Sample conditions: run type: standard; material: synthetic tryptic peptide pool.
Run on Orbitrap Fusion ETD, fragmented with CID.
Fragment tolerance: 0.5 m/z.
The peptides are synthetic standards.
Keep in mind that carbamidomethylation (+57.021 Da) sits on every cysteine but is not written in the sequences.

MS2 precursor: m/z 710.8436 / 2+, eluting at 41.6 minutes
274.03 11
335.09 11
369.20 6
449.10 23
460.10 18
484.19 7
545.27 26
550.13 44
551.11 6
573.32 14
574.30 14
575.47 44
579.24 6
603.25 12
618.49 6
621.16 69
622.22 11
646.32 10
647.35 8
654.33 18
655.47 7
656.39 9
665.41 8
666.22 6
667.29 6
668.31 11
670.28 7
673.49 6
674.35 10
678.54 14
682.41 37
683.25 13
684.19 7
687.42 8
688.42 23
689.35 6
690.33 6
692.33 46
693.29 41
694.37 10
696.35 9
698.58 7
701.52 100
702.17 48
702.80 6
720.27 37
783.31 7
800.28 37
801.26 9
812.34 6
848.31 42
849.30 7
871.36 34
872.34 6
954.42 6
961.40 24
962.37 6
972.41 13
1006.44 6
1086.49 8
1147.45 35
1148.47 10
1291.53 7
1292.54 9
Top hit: LCWLQVATNCR - 0.99
Modifications: only the fixed ones
Calculated mass: 1419.6751 Da
Precursor mass error: -1.7 ppm
Explained intensity: 58%
Backbone bonds with an ion: 9 of 10
Neutral mass: 1419.673 Da
Residues the ladder does not order: C10-R11
Peak labels:
mz,ion
274.03,b2
335.09,y2
449.10,y3
460.10,b3
545.27,a4
550.13,y4
551.11,y4 iso1
573.32,b4
574.30,y9^2
603.25,y5-H2O
621.16,y5
622.22,y5 iso1
654.33,y10^2
701.52,parent-H2O^2
720.27,y6
783.31,b6-NH3
800.28,b6
801.26,b6 iso1
848.31,y7
849.30,y7 iso1
871.36,b7
872.34,b7 iso1
954.42,b8-H2O
961.40,y8
962.37,y8 iso1
972.41,b8
1086.49,b9
1147.45,y9
1148.47,y9 iso1